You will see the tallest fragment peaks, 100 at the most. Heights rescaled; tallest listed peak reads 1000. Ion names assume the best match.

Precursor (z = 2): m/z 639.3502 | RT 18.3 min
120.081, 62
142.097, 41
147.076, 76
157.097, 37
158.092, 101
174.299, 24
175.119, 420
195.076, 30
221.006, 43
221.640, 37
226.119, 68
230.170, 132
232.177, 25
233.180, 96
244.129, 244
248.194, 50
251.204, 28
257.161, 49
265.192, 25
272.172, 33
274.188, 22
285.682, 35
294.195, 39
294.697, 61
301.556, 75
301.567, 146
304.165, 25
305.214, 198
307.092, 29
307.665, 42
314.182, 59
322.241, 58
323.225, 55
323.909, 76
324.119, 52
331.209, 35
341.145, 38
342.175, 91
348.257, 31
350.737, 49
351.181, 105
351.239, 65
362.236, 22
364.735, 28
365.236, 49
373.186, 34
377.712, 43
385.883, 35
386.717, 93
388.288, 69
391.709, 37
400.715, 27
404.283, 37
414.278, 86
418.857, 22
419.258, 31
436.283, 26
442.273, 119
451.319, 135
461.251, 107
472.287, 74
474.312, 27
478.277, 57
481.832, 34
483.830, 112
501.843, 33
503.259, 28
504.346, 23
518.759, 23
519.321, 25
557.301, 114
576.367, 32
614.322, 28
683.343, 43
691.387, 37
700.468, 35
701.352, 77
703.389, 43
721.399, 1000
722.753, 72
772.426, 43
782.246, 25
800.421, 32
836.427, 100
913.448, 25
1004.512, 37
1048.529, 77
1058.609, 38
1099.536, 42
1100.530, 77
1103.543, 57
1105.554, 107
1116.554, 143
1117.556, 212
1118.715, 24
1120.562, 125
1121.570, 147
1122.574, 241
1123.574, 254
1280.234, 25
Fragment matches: imm F = 120.08, y1-NH3 = 158.09, y1 = 175.12, internal GSV-H2O = 226.12, internal GSV = 244.13, y2-NH3 = 257.16, y2 = 274.19, internal VFG = 304.17, cleaved tag = 305.21, y3-NH3 = 314.18, y3 = 331.21, b4-H2O²⁺ = 342.18, b4²⁺ = 351.18, b5-H2O²⁺ = 391.71, b5²⁺ = 400.72, a1 = 414.28, b1 = 442.27, y4-NH3 = 461.25, y4 = 478.28, b2 = 557.30, b3 = 614.32, b4-H2O = 683.34, b4 = 701.35, y7-H2O = 703.39, y7 = 721.40, a5 = 772.43, b5 = 800.42, y8 = 836.43, b7 = 1004.51
Peptide call: [TMTpro]-HDGSVFGVR 99%
Molecular formula: C50[13C]7H89N15[15N]2O16
Precursor mass error: +0.8 ppm
Share of listed intensity explained: 44%
Cleavages seen: 8 of 8
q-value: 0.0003
Protein match: Similar to CLIP-170-related protein (Predicted) (Clip3, A6J9W1)
Position in protein: 457-465
Taxon: Rattus norvegicus
Neutral mass: 1276.686 Da
Residues whose order the peaks leave open: none

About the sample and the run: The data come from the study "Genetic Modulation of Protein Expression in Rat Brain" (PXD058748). The sample comes from Rattus norvegicus. Proteolysis: trypsin. The instrument was Orbitrap Fusion, and the fragmentation method was HCD.